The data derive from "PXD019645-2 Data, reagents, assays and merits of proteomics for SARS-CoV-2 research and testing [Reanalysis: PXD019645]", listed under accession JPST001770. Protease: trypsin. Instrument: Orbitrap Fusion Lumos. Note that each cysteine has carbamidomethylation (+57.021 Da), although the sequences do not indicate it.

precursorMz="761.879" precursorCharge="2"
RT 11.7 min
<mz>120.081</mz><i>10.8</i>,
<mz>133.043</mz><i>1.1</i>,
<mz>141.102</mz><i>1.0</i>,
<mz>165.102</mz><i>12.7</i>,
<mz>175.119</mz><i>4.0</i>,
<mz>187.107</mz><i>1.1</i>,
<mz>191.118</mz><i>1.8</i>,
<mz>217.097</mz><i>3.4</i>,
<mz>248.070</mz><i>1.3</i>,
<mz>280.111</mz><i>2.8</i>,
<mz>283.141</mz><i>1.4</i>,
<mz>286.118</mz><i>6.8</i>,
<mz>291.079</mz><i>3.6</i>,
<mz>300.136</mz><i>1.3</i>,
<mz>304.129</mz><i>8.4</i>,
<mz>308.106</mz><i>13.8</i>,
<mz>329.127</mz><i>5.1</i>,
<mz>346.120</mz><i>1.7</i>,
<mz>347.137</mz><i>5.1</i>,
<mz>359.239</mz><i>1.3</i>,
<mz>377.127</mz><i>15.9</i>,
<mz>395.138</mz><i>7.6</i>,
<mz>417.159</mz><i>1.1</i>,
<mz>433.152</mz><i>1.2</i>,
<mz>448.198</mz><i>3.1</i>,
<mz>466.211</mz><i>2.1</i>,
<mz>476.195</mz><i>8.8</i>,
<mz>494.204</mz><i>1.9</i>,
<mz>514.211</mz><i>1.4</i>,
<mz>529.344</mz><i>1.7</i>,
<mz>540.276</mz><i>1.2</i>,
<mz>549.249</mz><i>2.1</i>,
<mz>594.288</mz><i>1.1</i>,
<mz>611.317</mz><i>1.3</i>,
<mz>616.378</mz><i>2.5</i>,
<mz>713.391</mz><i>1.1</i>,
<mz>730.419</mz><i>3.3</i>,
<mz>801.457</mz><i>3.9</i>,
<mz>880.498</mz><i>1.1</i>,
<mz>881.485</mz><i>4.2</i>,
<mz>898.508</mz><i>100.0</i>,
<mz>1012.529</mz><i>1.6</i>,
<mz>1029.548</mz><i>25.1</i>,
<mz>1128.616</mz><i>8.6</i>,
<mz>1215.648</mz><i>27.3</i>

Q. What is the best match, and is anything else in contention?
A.
#1 FCSVMPANSGLALR [99%]

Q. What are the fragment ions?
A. y9 898.508, y12 1215.648, y10 1029.548, b3-H2O 377.127, b2 308.106, imm F 120.081, b4-H2O 476.195, y11 1128.616, b3 395.138, internal CSV 347.137, internal CSV-H2O 329.127, y9-NH3 881.485, y1 175.119, y8 801.457, y7 730.419, a2 280.111, y6 616.378, a4 466.211, b4 494.204, y5 529.344, y10-NH3 1012.529, internal PAN 283.141, y3 359.239, internal CS 248.070, internal MPA 300.136, internal PANSGL 540.276, y7-NH3 713.391, internal SV 187.107, imm C(cam) 133.043, y9-H2O 880.498

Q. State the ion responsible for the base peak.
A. Ion y9 is the peak at m/z 898.508: the last 9 residues (PANSGLALR), charge 1+.

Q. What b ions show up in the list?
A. b2, b3 and b4.

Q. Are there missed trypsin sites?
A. Missed sites: 0.

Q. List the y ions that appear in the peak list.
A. y1, y3, y5, y6, y7, y8, y9, y10, y11 and y12.